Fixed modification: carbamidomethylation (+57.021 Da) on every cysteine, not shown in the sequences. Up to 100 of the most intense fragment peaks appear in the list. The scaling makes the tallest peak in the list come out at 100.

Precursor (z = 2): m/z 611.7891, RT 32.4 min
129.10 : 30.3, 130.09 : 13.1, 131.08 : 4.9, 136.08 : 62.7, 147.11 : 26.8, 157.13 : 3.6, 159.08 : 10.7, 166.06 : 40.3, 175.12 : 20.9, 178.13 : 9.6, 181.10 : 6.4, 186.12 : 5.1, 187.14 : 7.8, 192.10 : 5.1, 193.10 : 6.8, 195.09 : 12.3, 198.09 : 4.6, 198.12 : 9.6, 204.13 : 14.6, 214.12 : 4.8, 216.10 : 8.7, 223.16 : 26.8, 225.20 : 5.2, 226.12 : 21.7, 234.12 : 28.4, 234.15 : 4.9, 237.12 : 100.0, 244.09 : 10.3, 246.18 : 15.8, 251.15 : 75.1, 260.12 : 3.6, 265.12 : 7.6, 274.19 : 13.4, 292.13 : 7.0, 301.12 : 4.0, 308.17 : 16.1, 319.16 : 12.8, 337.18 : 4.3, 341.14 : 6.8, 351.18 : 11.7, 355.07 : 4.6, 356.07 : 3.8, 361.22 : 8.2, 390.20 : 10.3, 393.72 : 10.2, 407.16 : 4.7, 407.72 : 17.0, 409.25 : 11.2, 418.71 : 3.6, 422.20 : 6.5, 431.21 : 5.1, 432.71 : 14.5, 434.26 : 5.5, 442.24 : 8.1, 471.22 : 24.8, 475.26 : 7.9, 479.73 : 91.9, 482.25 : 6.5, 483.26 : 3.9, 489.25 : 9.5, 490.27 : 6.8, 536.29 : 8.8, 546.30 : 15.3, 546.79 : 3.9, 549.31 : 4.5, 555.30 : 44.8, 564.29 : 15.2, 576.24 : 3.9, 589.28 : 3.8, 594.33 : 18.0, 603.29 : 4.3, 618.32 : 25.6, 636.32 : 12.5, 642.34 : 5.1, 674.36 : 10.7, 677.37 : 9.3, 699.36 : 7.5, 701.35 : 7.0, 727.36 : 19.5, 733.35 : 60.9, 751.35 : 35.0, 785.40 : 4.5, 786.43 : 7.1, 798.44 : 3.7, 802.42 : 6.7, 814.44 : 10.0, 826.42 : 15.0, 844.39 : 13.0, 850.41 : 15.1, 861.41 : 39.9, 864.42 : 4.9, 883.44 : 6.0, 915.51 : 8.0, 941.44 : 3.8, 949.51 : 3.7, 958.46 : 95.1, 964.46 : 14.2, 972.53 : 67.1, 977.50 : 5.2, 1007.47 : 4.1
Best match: TYPQDQESVR
Reliability: high, 99%
Modified residues: none
Molecular formula: C51H79N15O20
Theoretical neutral mass: 1221.5626 Da
Intensity explained: 37%
Backbone bonds with an ion: 8 of 9
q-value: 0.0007
Stretches of unproven order: T1-Y2
Labelled peaks: imm Y 136.08 | y1 175.12 | a2 237.12 | b2 265.12 | y2 274.19 | PQD internal 341.14 | y3 361.22 | y7-H2O++ 422.20 | y7++ 431.21 | y8-NH3++ 471.22 | y8++ 479.73 | y4 490.27 | y5 618.32 | y6 733.35 | y7-NH3 844.39 | y7 861.41 | y8-NH3 941.44 | y8 958.46
Probable co-eluting peptide: LHGLQQHYVK (2+), giving y1 147.11 | y2 246.18 | b2 251.15 | b3 308.17 | y3 409.25 | y4 546.30 | b6 677.37 | y6 802.42 | b7 814.44 | y7 915.51 | y8 972.53 | b8 977.50

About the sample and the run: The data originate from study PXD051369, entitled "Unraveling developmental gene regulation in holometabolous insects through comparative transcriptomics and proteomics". Sample species: Bombyx mori. Sample details: material: whole animal; time: pupa, day 3 post-pupation; stage: pupa. The protease here was trypsin. Tandem mass spectra were obtained on Orbitrap Exploris 480 by means of HCD fragmentation.